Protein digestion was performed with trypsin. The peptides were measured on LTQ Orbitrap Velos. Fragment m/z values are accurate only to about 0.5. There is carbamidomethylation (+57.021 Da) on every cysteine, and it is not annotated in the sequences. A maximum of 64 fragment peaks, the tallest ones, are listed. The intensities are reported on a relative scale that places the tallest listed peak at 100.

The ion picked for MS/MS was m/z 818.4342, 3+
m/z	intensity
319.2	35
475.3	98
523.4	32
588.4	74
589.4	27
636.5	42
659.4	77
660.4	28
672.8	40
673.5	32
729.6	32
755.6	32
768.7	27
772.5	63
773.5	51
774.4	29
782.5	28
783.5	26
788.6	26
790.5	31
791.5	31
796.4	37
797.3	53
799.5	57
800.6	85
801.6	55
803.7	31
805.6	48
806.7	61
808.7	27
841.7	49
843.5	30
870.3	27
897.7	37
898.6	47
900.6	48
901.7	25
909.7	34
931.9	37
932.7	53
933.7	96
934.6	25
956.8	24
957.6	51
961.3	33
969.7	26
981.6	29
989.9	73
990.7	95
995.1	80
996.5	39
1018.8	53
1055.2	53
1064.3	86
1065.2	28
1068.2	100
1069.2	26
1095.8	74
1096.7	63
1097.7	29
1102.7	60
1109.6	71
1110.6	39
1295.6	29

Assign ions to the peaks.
{"319.2": "y3", "475.3": "y5", "588.4": "y6", "659.4": "y7", "772.5": "y8", "843.5": "y9", "900.6": "y10", "957.6": "y11", "672.8": "y16^2+", "729.6": "y17^2+", "909.7": "y20^2+", "1064.3": "y23^2+", "523.4": "b5", "636.5": "b6", "996.5": "b9", "1109.6": "b10", "1295.6": "b12", "841.7": "b18^2+", "933.7": "b20^2+", "1018.8": "b22^2+", "1068.2": "b23^2+", "768.7": "b16-H2O^2+", "589.4": "y6 iso1", "660.4": "y7 iso1", "901.7": "y10 iso1", "1110.6": "b10 iso1"}

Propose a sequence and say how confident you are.
LNVPVICTVIGEGGSGGALAIGVGDK (confidence 99%)